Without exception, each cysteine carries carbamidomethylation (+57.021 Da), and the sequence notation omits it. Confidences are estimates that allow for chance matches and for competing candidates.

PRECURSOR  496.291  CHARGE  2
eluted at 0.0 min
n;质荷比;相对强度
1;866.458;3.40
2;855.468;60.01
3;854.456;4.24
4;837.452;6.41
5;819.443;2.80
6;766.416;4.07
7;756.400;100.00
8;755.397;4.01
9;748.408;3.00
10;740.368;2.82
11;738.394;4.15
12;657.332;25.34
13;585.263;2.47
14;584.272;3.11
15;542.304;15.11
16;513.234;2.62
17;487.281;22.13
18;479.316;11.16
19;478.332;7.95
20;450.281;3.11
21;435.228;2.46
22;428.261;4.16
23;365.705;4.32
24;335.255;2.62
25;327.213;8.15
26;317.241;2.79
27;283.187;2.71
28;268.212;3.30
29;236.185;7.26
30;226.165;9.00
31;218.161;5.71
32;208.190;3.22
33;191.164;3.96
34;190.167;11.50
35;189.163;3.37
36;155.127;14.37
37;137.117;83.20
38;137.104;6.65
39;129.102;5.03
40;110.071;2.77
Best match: K[Label:13C(6)15N(2)]VVDNTTAK[Label:13C(6)15N(2)]
Conf.: 0.99
Modifications: a heavy SILAC label on K1 and a heavy SILAC label on K9; Formula: C29[13C]12H74N8[15N]4O15; Explained intensity: 76%; Bond coverage: 8 of 8; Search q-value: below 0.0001
Peak labels: 155.127 is y1, 226.165 is y2, 327.213 is y3, 428.261 is y4, 542.304 is y5, 657.332 is y6, 756.400 is y7, 855.468 is y8, 236.185 is b2, 335.255 is b3, 450.281 is b4, 766.416 is b7, 837.452 is b8, 137.117 is y1-H2O, 738.394 is y7-H2O, 317.241 is b3-H2O, 748.408 is b7-H2O, 819.443 is b8-H2O, 208.190 is a2

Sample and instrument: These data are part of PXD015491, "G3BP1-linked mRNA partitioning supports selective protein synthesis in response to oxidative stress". Sampled organism(s): Homo sapiens. Sample conditions: strain: PC-3; material: cells; extract: streptavidin pull-down of APEX-biotinylated proteins; silac mix: light empty-vector APEX control and heavy APEX-G3BP1. Proteins were cut into peptides with trypsin. Fragmentation: HCD; instrument: Orbitrap Fusion Lumos.